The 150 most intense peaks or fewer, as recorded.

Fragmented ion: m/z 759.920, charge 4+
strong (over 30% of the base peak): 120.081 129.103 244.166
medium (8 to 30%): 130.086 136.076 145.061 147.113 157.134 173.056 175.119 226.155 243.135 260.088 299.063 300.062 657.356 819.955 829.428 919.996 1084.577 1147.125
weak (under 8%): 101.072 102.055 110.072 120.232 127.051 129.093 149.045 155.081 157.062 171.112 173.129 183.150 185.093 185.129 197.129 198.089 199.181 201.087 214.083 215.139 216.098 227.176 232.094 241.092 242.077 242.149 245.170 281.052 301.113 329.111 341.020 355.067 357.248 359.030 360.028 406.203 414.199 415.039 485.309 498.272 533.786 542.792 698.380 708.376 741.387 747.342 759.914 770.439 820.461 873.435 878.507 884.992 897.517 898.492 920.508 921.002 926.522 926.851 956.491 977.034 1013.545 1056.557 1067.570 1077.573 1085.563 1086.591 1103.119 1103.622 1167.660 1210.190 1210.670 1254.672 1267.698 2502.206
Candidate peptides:
#1 DGSSGGVIRLAAIAESGVERQVLLGDQIPK with an M+1 precursor, 90%
Calculated monoisotopic mass: 3034.6411 Da; Source protein: Proteasome subunit beta type-6 (PSMB6, P28072); Protein positions: 201-230; Protein's organism: Homo sapiens; Measured neutral mass: 3035.651 Da (M+1 peak); Order not shown by the fragments: D1-G2, S4-A11, A14-E15, S16-L23, G25-D26
Annotated peaks: {"244.166": "y2", "129.103": "y1-H2O", "147.113": "y1", "226.155": "y2-H2O", "1084.577": "b12", "173.056": "b2", "145.061": "a2", "130.086": "y1-NH3", "919.996": "y17^2", "819.955": "y15^2", "657.356": "y6", "260.088": "b3", "820.461": "y15^2 13C", "242.077": "b3-H2O", "102.055": "Imm-E", "101.072": "Imm-Q", "329.111": "b4-H2O", "485.309": "y4", "245.170": "y2 13C", "533.786": "b12-H2O^2", "232.094": "a3", "301.113": "internal-GDQ", "770.439": "y7", "1013.545": "b11", "406.203": "b9-H2O^2", "498.272": "b11-H2O^2", "357.248": "y3", "542.792": "b12^2", "414.199": "internal-LGDQ"}

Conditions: Source organism: Homo sapiens. Sample conditions: material: primary fibroblasts; treatment: untreated control; extract: nuclear protein fraction; method: LC-MS/MS Q Exactive, data-dependent, label-free. Cleavage enzyme: trypsin. Spectra were acquired by HCD fragmentation.